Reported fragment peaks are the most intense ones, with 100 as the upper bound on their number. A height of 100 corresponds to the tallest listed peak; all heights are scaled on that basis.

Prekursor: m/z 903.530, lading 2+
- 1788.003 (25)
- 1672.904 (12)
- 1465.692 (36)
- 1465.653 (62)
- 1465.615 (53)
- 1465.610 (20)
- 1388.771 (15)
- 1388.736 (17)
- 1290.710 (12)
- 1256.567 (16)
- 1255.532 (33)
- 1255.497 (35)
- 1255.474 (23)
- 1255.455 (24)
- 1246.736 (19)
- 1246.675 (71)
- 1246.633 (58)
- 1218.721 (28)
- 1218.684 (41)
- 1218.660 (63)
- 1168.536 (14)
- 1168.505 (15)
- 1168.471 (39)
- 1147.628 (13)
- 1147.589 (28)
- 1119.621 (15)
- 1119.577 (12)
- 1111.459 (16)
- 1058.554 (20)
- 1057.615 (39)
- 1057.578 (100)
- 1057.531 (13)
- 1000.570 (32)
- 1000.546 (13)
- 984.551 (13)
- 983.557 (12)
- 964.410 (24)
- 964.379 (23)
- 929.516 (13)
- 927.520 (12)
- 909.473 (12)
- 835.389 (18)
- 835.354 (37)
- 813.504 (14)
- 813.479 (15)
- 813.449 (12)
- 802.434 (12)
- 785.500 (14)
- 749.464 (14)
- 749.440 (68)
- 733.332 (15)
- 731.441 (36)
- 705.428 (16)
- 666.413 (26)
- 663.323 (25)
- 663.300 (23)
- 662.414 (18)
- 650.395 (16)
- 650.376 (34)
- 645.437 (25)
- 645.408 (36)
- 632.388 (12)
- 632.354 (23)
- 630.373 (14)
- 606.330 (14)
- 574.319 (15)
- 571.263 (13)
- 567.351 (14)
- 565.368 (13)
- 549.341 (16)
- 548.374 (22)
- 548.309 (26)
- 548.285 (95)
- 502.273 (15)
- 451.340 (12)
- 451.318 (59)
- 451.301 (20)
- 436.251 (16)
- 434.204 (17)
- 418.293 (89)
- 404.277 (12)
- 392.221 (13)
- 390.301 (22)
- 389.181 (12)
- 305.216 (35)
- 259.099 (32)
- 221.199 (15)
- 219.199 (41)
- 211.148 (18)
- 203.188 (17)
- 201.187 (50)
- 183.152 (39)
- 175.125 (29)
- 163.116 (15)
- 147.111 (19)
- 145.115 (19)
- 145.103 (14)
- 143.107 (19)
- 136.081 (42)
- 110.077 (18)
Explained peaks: 305.216 -> intact tag; 390.301 -> a1; 418.293 -> b1; 451.318 -> y1; 549.341 -> b2; 565.368 -> y2; 632.388 -> b3-H2O; 650.376 -> b3; 666.413 -> y3; 731.441 -> b4-H2O; 749.464 -> b4; 813.479 -> y4; 1057.615 -> y6; 1388.771 -> y9
Proposed peptides:
1. (itraq8)-IMTVPFFTNK(itraq8)	probable
PTMs: an iTRAQ 8-plex tag on the N-terminus and an iTRAQ 8-plex tag on K10 | Elemental formula: C71[13C]14H136N18[15N]2O20S | Matched intensity: 16% | Bonds covered: 8 of 9 | Residues whose order the peaks leave open: P5-F6

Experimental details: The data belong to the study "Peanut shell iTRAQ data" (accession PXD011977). Taxonomy: Arachis hypogaea. Sample conditions: run type: fraction series; material: shell; extract: high-pH reversed-phase peptide fraction; itraq channels: mixed treatment conditions. The protein sample was treated with trypsin for digestion. Instrument for these spectra: TripleTOF 5600.